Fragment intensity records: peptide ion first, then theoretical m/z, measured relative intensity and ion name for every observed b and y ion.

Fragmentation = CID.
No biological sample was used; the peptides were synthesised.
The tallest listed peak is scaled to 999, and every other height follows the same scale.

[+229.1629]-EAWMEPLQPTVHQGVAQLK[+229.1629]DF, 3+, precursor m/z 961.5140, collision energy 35
359.213	30	b1
376.231	50	y4++
430.250	30	b2
475.779	10	y6++
616.329	50	b3
617.853	30	y9++
638.371	90	y3
686.383	100	y10++
735.917	40	y11++
747.370	100	b4
751.455	100	y4
786.441	10	y12++
824.921	110	b12++
834.967	300	y13++
876.412	999	b5
879.514	100	y5
888.951	180	b13++
898.996	50	y14++
917.461	170	b14++
950.551	190	y6
966.996	30	b15++
973.465	20	b6
1002.514	80	b16++
1004.065	100	y16++
1049.619	60	y7
1066.543	120	b17++
1068.586	20	y17++
1086.549	90	b7
1106.641	290	y8
1123.085	30	b18++
1134.106	30	y18++
1214.608	380	b8
1227.146	30	y19++
1234.699	110	y9
1262.665	60	y20++
1371.758	130	y10
1412.708	20	b10
1470.827	10	y11
1511.777	60	b11
1648.835	10	b12
1668.927	60	y13

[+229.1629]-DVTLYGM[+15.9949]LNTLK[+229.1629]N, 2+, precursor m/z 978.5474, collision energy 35
345.197	125	b1
444.266	83	b2
490.319	42	y2
545.313	125	b3
658.397	250	b4
704.450	83	y4
706.394	42	y10++
756.918	42	y11++
806.453	42	y12++
818.493	208	y5
821.461	375	b5
878.482	125	b6
912.521	999	b12++
931.577	83	y6
1025.517	42	b7
1135.634	125	y8
1138.602	42	b8
1298.698	125	y9
1411.782	83	y10
1466.776	42	b11
1512.829	42	y11

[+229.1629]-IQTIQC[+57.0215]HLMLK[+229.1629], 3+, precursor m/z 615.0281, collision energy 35
367.246	10	y4++
489.360	280	y2
555.800	250	b7++
579.820	20	y7++
620.400	999	y3
677.862	170	b9++
685.445	230	b4
686.886	90	y9++
733.484	559	y4
734.404	290	b10++
813.503	370	b5
870.543	90	y5
973.534	380	b6
1030.574	30	y6
1110.593	20	b7
1158.632	10	y7

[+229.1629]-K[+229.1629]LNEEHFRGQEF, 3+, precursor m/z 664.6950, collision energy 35
294.218	73	b1++
295.129	24	y2
350.760	122	b2++
407.781	366	b3++
460.722	98	y7++
472.302	366	b4++
480.209	73	y4
525.244	49	y8++
536.824	999	b5++
587.428	98	b1
589.765	146	y9++
605.353	707	b6++
636.310	171	y5
646.786	73	y10++
678.887	244	b7++
700.512	49	b2
703.328	49	y11++
756.938	122	b8++
783.378	268	y6
785.449	146	b9++
814.555	49	b3
849.478	146	b10++
913.999	98	b11++
920.437	780	y7
943.598	49	b4
1049.480	219	y8
1072.640	98	b5
1178.522	49	y9
1292.565	73	y10
1405.650	49	y11

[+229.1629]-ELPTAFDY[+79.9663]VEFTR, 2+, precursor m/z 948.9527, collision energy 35
359.213	509	b1
423.235	140	y3
447.691	20	y6++
472.297	739	b2
505.205	40	y7++
552.278	60	y4
569.350	40	b3
578.739	20	y8++
614.258	20	y9++
651.346	50	y5
664.782	20	y10++
670.397	160	b4
713.308	120	y11++
741.434	240	b5
769.850	70	y12++
888.503	250	b6
894.376	999	y6
1003.530	659	b7
1009.403	130	y7
1156.471	260	y8
1227.508	200	y9
1246.559	50	b8
1328.556	200	y10
1345.628	130	b9
1425.609	819	y11
1474.670	150	b10
1538.693	180	y12
1621.739	70	b11
1722.786	60	b12

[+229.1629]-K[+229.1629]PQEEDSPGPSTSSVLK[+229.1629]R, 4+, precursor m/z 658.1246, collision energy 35
294.218	130	b1++
342.744	10	b2++
372.768	20	y4++
401.913	10	y9+++
406.773	70	b3++
416.284	30	y5++
453.272	30	y11+++
459.800	10	y6++
471.295	160	b4++
482.282	30	y12+++
510.324	20	y7++
532.377	30	y2
535.816	150	b5++
553.840	30	y8++
587.428	250	b1
593.329	999	b6++
602.367	120	y9++
606.653	10	y15+++
630.877	140	y10++
636.845	270	b7++
645.461	40	y3
649.339	180	y16+++
679.404	400	y11++
681.690	120	y17+++
685.372	20	b8++
713.883	270	b9++
722.920	879	y12++
744.529	20	y4
780.433	150	y13++
805.925	40	b11++
812.539	20	b3
819.126	150	b17+++
831.561	10	y5
844.954	120	y14++
899.965	20	b13++
909.476	100	y15++
918.593	20	y6
943.481	20	b14++
993.015	20	b15++
1019.641	10	y7
1022.031	90	y17++
1185.652	20	b6
1203.726	20	y9
1272.684	30	b7
1444.832	20	y12

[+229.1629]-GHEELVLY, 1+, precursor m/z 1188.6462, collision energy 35
424.251	40	b2
553.293	80	b3
682.336	260	b4
795.420	529	b5
894.488	999	b6
902.462	10	y7
1007.572	839	b7

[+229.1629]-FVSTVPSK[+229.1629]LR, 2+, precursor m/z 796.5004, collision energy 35
377.239	430	b1
415.276	20	y5++
476.307	320	b2
515.335	70	y7++
558.851	30	y8++
563.339	160	b3
608.385	50	y9++
645.461	40	y3
652.903	90	b8++
664.387	350	b4
709.445	120	b9++
732.493	100	y4
763.455	480	b5
829.546	999	y5
928.614	220	y6
947.540	20	b7
1029.662	240	y7
1116.694	739	y8
1215.762	500	y9
1304.798	30	b8
1417.882	130	b9

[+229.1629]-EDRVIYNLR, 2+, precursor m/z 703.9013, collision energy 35
288.203	90	y2
359.213	270	b1
402.246	80	y3
467.285	849	y7++
474.240	969	b2
503.282	80	b6++
524.799	999	y8++
560.303	160	b7++
565.309	80	y4
616.845	240	b8++
630.341	170	b3
678.393	390	y5
729.409	310	b4
777.462	340	y6
842.493	30	b5
933.563	639	y7
1005.557	70	b6
1048.590	140	y8
1119.600	120	b7
1232.684	340	b8

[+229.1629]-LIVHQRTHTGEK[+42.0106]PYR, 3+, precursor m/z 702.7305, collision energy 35
303.174	20	y4++
338.182	10	y2
343.254	160	b1
346.736	40	b4++
367.695	30	y5++
396.206	10	y6++
410.766	70	b5++
435.235	80	y3
456.338	190	b2
488.816	100	b6++
515.259	80	y8++
539.340	80	b7++
555.407	230	b3
565.783	40	y9++
605.341	480	y4
607.870	140	b8++
643.834	90	y10++
658.393	110	b9++
692.466	190	b4
707.863	40	y11++
734.383	30	y5
751.425	679	b11++
776.392	200	y12++
791.405	130	y6
820.524	70	b5
825.927	300	y13++
836.478	470	b12++
882.469	509	y14++
885.005	70	b13++
892.452	160	y7
966.536	450	b14++
976.625	999	b6
1029.511	100	y8
1077.673	30	b7
1130.559	110	y9
1501.844	10	b11

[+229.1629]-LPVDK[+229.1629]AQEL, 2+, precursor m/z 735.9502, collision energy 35
343.254	480	b1
440.307	10	b2
506.334	80	b5++
539.375	40	b3
541.852	100	b6++
564.827	90	y8++
605.882	300	b7++
654.402	569	b4
670.403	559	b8++
817.498	619	y5
932.525	80	y6
1031.593	20	y7
1082.697	20	b6
1128.646	999	y8